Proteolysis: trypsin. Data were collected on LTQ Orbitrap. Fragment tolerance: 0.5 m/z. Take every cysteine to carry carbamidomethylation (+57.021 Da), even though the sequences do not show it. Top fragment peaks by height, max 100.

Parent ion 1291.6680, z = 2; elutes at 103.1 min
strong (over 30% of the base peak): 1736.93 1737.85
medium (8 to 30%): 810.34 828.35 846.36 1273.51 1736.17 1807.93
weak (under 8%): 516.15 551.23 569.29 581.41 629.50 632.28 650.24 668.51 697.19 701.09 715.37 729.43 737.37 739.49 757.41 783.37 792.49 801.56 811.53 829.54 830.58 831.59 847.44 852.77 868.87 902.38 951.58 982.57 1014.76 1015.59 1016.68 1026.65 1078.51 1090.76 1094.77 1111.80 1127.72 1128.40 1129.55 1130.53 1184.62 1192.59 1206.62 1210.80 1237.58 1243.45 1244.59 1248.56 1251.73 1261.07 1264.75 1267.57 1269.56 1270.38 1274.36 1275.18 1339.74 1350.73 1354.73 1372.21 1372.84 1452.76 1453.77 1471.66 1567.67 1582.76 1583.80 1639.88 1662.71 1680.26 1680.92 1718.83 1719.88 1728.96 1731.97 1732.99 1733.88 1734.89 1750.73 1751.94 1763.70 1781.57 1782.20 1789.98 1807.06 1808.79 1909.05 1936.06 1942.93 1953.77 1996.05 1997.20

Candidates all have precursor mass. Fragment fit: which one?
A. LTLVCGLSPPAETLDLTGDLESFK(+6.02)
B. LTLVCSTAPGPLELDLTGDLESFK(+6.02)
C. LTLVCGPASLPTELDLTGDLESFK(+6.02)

Chosen: B (LTLVCSTAPGPLELDLTGDLESFK(+6.02)).

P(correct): 0.99
Peak identities: 801.56 = y7, 902.38 = y8, 1015.59 = y9, 1130.53 = y10, 1243.45 = y11, 1372.84 = y12, 1582.76 = y14, 1639.88 = y15, 1736.93 = y16, 1807.93 = y17, 1909.05 = y18, 1996.05 = y19, 1078.51 = y20²⁺, 1184.62 = y22²⁺, 846.36 = b8, 1210.80 = b12, 1680.92 = b16, 1354.73 = y12-H2O, 1718.83 = y16-H2O, 569.29 = b5-H2O, 757.41 = b7-H2O, 828.35 = b8-H2O, 982.57 = b10-H2O, 1192.59 = b12-H2O, 829.54 = b8-H2O+i, 847.44 = b8+i, 1016.68 = y9+i, 1244.59 = y11+i, 1583.80 = y14+i, 1737.85 = y16+i, 1808.79 = y17+i, 1997.20 = y19+i